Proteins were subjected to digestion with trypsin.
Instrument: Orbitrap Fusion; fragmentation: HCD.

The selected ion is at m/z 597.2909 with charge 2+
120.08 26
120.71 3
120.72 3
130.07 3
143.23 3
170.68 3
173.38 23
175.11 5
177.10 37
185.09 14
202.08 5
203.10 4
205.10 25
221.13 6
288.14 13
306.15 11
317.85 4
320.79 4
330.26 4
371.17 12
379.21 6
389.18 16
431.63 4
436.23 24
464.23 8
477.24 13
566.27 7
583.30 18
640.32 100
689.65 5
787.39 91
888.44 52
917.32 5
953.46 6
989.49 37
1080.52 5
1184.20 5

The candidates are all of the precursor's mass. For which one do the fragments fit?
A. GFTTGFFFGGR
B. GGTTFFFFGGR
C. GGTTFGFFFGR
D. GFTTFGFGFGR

Option D. Counting the matched b and y ions gives 7 for A, 2 for B, 1 for C and 9 for D.

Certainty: 99%
Assigned peaks: F immonium (120.08), int. TT-CO (175.11), a2+ (177.10), int. TT-H2O (185.09), int. TT (203.10), b2+ (205.10), b3-H2O+ (288.14), b3+ (306.15), y3+ (379.21), b4-H2O+ (389.18), y4+ (436.23), y5-NH3+ (566.27), y5+ (583.30), y6+ (640.32), y7+ (787.39), y8+ (888.44), y9+ (989.49)